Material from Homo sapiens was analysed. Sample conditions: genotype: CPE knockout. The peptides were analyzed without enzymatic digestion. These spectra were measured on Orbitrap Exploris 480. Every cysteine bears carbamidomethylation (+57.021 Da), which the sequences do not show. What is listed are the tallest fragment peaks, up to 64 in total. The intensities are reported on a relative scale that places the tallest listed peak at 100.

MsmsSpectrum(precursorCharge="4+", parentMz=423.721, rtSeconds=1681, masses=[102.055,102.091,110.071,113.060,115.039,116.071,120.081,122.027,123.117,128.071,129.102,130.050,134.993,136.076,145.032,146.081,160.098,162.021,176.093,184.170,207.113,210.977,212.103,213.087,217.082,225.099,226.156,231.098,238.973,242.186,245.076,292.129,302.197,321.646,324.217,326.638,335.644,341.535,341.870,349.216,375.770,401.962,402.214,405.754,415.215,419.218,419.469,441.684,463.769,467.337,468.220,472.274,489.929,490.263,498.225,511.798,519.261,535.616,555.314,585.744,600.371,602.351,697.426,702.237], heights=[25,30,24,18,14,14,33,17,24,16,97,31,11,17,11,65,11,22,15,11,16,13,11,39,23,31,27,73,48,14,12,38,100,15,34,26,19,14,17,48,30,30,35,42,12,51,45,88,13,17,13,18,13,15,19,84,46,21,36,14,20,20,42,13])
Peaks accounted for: y2 +PD (231.098), y4 +LK (472.274), y5 +K (600.371), y6 +P (697.426), y6²⁺ (349.216), y7²⁺ +L (405.754), y9²⁺ +PD (511.798), y9³⁺ (341.535), y10²⁺ +S (555.314), y13³⁺ +KDD (489.929), y14³⁺ +H (535.616), y14⁴⁺ (401.962), b2 +SH (225.099), b4 +KD (468.220), b5²⁺ +D (292.129), b6²⁺ +S (335.644), b8²⁺ +PD (441.684), b9²⁺ +L (498.225), y2-H2O (213.087), b6-H2O²⁺ (326.638), parent-H2O⁴⁺ (419.218), parent-NH3⁴⁺ (419.469), internal-PK (226.156), internal-KL (242.186), internal-PKLK (467.337), imm. H (110.071), y9³⁺ 13C (341.870), y14⁴⁺ 13C (402.214), y13³⁺ 13C (490.263)
Likeliest peptide: SHKDDSPDLPKLKPD
Estimated confidence: confident
Theoretical neutral mass: 1690.8526 Da | Explained intensity: 51% | Cleavages seen: 10 of 14 | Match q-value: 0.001 | Neutral mass: 1690.855 Da | Residues whose order the peaks leave open: K3-D4, P7-D8, L12-K13, P14-D15